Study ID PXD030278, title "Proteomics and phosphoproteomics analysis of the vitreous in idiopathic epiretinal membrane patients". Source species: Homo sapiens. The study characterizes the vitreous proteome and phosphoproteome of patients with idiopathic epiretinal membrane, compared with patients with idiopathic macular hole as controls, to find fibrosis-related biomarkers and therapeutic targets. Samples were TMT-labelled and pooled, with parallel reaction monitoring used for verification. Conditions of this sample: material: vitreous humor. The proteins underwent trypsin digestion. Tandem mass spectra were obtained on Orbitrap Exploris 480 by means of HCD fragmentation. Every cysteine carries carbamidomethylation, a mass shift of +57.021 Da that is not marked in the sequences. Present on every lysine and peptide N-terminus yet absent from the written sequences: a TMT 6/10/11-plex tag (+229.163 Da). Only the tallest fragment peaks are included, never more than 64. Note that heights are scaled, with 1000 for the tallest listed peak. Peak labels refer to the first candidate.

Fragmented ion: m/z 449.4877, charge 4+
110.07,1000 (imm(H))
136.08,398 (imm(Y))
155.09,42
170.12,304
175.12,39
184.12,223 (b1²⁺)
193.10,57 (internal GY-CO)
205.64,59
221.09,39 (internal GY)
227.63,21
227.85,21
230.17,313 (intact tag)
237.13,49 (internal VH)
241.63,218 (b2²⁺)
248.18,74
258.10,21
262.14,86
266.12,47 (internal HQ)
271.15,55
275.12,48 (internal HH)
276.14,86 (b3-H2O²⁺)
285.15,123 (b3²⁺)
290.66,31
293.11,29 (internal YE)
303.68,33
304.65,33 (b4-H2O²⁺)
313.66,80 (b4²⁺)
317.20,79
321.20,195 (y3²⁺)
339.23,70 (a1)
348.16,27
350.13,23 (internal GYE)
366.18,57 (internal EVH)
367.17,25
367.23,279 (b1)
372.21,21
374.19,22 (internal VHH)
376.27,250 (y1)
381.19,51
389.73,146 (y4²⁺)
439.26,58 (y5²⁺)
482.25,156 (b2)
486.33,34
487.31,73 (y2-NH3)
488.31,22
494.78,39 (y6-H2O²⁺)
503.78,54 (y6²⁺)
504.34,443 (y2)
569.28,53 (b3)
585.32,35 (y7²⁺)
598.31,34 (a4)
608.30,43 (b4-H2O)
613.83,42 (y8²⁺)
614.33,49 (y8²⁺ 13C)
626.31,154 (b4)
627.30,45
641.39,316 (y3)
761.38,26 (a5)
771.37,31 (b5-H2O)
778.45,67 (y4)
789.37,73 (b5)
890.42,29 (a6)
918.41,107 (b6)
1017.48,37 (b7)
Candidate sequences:
* HDSGYEVHHQK: 99%
PTMs: only the fixed ones | Calculated monoisotopic mass: 1793.9215 Da | Mass error: +0.1 ppm | Share of listed intensity explained: 84% | Bond coverage: 10 of 10 | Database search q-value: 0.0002 | Taxon: Homo sapiens | Order taken from the database: none